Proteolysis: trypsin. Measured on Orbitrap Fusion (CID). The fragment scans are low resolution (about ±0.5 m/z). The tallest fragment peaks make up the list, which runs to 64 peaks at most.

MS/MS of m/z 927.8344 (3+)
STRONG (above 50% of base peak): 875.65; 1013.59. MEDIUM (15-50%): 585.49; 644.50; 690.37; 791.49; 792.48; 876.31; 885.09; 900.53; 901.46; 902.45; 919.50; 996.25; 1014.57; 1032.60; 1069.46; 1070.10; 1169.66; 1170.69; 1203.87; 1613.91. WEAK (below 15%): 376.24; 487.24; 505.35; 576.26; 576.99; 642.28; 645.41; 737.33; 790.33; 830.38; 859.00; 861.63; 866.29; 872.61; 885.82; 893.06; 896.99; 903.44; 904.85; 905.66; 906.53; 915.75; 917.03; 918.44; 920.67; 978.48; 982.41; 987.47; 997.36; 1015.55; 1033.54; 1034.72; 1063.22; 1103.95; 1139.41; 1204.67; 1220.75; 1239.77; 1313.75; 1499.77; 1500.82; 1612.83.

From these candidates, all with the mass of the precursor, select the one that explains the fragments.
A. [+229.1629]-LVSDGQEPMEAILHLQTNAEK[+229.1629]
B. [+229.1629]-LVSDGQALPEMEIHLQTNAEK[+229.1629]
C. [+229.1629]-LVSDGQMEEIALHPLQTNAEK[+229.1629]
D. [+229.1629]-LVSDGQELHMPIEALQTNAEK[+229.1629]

[+229.1629]-LVSDGQALPEMEIHLQTNAEK[+229.1629], listed as B. Matched ions (b and y): 20 for A, 23 for B, 15 for C and 15 for D.

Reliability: 0.99
Fragment matches: y1 (376.24), y2-H2O (487.24), y2 (505.35), y3 (576.26), y8++ (585.49), b4 (644.50), b4 isotope (645.41), y4 (690.37), y5 (791.49), y5 isotope (792.48), a7 (872.61), b14++ (875.65), y13++ (885.09), b7 (900.53), y6-NH3 (902.45), y6-NH3 isotope (903.44), y6 (919.50), y6 isotope (920.67), b16++ (996.25), b8 (1013.59), b8 isotope (1014.57), y7 (1032.60), y7 isotope (1033.54), y17++ (1069.46), b18++ (1103.95), b19++ (1139.41), y8 (1169.66), b20++ (1203.87), b10 (1239.77), b12 (1499.77), b12 isotope (1500.82), b13 (1612.83)